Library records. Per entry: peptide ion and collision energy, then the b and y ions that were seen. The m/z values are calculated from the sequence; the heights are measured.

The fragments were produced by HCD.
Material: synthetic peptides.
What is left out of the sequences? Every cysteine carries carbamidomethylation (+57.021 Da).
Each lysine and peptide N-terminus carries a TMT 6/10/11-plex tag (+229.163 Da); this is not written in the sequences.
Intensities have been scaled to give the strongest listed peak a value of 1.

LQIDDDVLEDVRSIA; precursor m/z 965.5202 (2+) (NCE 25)
343.254|0.130 b1, 446.272|0.030 y4, 471.313|0.090 b2, 545.341|1.000 y5, 584.397|0.060 b3
660.367|0.070 y6, 699.424|0.180 b4, 789.410|0.020 y7, 814.451|0.160 b5, 820.938|0.130 b12++
864.454|0.050 b13++, 920.996|0.210 b14++, 929.478|0.210 b6, 1001.563|0.180 y9, 1028.546|0.050 b7
1116.589|0.100 y10, 1141.630|0.020 b8, 1231.616|0.090 y11, 1270.673|0.040 b9, 1385.700|0.320 b10
1459.728|0.010 y13, 1587.786|0.020 y14

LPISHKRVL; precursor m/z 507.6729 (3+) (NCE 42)
132.102|0.050 y1, 231.170|0.130 y2, 343.254|0.980 b1, 372.768|0.030 y4++, 387.271|0.050 y3
389.245|0.050 b5++, 440.307|0.070 b2, 441.298|0.070 y5++, 484.814|0.100 y6++, 541.356|0.050 y7++
553.391|0.170 b3, 567.874|0.140 b6++, 589.882|1.000 y8++, 640.423|0.230 b4, 777.482|0.050 b5
881.588|0.020 y5, 968.620|0.060 y6, 1081.704|0.020 y7, 1178.757|0.060 y8

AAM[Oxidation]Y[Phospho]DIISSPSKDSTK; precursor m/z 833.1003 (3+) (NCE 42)
301.207|1.000 b1, 372.244|0.700 b2, 376.276|0.510 y1, 477.323|0.180 y2, 518.824|0.110 y5++
519.280|0.130 b3, 564.355|0.830 y3, 610.866|0.710 y7++, 654.382|0.350 y8++, 679.382|0.240 y4
697.898|0.330 y9++, 754.440|0.190 y10++, 810.982|0.140 y11++, 868.496|0.060 y12++, 877.336|0.240 b5
990.421|0.040 b6, 1123.672|0.100 y6, 1220.725|0.300 y7, 1307.757|0.100 y8, 1394.789|0.130 y9
1507.873|0.110 y10

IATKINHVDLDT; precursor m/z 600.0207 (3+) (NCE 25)
120.066|0.030 y1, 235.092|0.060 y2, 343.254|0.030 b1, 436.802|0.119 b4++, 493.344|0.164 b5++
550.366|1.000 b6++